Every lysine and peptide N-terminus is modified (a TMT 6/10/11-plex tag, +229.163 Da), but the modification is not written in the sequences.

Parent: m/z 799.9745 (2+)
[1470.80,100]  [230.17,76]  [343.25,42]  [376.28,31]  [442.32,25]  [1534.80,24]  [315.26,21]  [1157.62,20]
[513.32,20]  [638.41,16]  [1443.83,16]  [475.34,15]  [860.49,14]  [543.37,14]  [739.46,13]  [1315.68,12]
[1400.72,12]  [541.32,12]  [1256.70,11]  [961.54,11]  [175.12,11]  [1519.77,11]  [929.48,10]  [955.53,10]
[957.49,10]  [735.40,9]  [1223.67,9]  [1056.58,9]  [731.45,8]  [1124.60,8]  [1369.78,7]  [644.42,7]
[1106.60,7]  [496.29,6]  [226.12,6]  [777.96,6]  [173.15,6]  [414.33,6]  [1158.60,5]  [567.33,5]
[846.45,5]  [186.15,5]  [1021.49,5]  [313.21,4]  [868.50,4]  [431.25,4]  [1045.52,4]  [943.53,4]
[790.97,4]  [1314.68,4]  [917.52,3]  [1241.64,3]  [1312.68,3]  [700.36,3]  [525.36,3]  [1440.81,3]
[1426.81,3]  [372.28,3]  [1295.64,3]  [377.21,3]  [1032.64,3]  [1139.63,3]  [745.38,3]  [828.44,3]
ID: LVTTSETYVK
Estimated probability: 0.99
Modifications: only the fixed ones
Calculated mass: 1597.9333 Da
Explained intensity: 52%
Source protein: Unconventional myosin-Vb (MYO5B, A0A8P0T007)
Protein positions: 431-440
Neutral mass: 1597.934 Da
Residues the ladder does not order: none
What each peak is:
[1470.80,100](n/a)  [230.17,76](cleaved tag)  [343.25,42](b1)  [376.28,31](y1)  [442.32,25](b2)  [1534.80,24](n/a)  [315.26,21](a1)  [1157.62,20](y8)
[513.32,20](n/a)  [638.41,16](y3)  [1443.83,16](n/a)  [475.34,15](y2)  [860.49,14](b6)  [543.37,14](b3)  [739.46,13](y4)  [1315.68,12](n/a)
[1400.72,12](n/a)  [541.32,12](n/a)  [1256.70,11](y9)  [961.54,11](b7)  [175.12,11](n/a)  [1519.77,11](n/a)  [929.48,10](n/a)  [955.53,10](y6)
[957.49,10](n/a)  [735.40,9](n/a)  [1223.67,9](b9)  [1056.58,9](y7)  [731.45,8](b5)  [1124.60,8](b8)  [1369.78,7](n/a)  [644.42,7](b4)
[1106.60,7](b8-H2O)  [496.29,6](n/a)  [226.12,6](n/a)  [777.96,6](n/a)  [173.15,6](n/a)  [414.33,6](a2)  [1158.60,5](n/a)  [567.33,5](n/a)
[846.45,5](n/a)  [186.15,5](n/a)  [1021.49,5](n/a)  [313.21,4](n/a)  [868.50,4](y5)  [431.25,4](n/a)  [1045.52,4](n/a)  [943.53,4](b7-H2O)
[790.97,4](precursor-H2O^2)  [1314.68,4](n/a)  [917.52,3](n/a)  [1241.64,3](n/a)  [1312.68,3](n/a)  [700.36,3](n/a)  [525.36,3](b3-H2O)  [1440.81,3](n/a)
[1426.81,3](n/a)  [372.28,3](n/a)  [1295.64,3](n/a)  [377.21,3](n/a)  [1032.64,3](n/a)  [1139.63,3](n/a)  [745.38,3](n/a)  [828.44,3](n/a)

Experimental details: The biological source of the sample is Canis lupus familiaris. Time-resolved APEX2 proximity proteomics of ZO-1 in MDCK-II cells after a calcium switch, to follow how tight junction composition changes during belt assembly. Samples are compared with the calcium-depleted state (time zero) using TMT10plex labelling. Cleaved with trypsin. The instrument used was Orbitrap Fusion Lumos.